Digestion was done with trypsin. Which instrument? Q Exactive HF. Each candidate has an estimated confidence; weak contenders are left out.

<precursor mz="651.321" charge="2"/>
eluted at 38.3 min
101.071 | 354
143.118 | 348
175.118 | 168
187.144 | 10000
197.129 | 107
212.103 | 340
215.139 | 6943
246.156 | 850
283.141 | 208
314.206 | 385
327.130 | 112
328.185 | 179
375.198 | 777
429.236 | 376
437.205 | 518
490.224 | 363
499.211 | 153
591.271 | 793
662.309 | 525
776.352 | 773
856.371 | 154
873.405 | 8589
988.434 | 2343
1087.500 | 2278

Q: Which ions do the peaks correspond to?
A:
  175.12 y1
  187.14 a2
  197.13 b2-18
  212.10 internal PN
  215.14 b2
  246.16 y2
  283.14 internal PNA
  314.21 b3
  327.13 internal DPN
  328.19 internal LVD
  375.20 y3
  429.24 b4
  437.21 y8^2
  490.22 y4
  499.21 internal PNATD
  591.27 y5
  662.31 y6
  776.35 y7
  856.37 y8-17
  873.41 y8
  988.43 y9
  1087.50 y10

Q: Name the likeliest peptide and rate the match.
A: TLVDPNATDEAR
How sure: 0.99

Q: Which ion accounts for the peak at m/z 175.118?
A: Ion y1 is the peak at m/z 175.118: the last residue (R), charge 1+.